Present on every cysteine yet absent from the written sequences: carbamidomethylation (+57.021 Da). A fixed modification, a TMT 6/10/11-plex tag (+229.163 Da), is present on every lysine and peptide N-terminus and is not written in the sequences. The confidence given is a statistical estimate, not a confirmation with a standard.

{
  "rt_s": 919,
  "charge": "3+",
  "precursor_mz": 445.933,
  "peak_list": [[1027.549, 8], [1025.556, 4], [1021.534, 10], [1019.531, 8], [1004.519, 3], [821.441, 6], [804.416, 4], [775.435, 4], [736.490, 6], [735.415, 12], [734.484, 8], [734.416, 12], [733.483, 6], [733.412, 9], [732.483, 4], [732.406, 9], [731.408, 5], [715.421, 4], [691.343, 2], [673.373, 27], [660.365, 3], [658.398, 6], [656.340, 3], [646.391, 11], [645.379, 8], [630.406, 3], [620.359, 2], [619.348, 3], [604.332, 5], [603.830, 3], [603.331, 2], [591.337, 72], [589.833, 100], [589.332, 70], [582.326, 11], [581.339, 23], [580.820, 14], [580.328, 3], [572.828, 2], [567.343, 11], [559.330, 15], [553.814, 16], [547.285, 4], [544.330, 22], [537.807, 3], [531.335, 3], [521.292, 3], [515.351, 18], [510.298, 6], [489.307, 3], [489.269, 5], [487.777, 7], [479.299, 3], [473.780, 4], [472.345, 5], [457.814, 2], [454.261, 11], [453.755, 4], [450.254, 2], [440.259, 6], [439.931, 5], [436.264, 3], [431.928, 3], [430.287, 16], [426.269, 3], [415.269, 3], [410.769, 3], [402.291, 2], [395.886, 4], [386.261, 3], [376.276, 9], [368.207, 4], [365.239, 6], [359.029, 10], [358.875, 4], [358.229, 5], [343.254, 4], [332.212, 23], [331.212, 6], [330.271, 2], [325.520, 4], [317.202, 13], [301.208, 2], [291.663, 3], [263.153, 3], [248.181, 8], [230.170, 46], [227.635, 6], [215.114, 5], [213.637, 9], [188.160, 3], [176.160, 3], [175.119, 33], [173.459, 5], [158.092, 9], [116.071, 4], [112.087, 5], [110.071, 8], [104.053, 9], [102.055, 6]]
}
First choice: SLNEMKR
Confidence: 95%
Calculated mass: 1334.7746 Da; Bond coverage: 6 of 6
Explained peaks: 230.170 is cleaved tag; 175.119 is y_1+; 673.373 is b_4+; 332.212 is y_3++; 581.339 is b_6++; 544.330 is b_3+; 515.351 is y_2-NH3+; 430.287 is b_2+; 317.202 is b_1+; 646.391 is y_3-NH3+; 104.053 is imm. M; 158.092 is y_1-NH3+; 645.379 is a_4+; 440.259 is prec-NH3+++; 102.055 is imm. E; 510.298 is y_6++; 112.087 is imm. R-NH3; 439.931 is prec-H2O+++; 804.416 is b_5+; 453.755 is y_5++; 775.435 is y_4-NH3+; 656.340 is b_4-NH3+; 402.291 is a_2+; 572.828 is b_6-NH3++

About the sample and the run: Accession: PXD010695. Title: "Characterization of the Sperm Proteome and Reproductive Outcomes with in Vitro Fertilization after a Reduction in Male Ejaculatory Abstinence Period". Taxonomy: Homo sapiens. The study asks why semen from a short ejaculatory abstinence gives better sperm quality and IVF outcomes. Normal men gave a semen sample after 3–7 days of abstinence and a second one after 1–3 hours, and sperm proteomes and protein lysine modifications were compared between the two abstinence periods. Conditions of this sample: material: sperm from semen; clinical group: normal. The digesting enzyme was trypsin. Fragmentation by HCD; spectra measured on Orbitrap Fusion.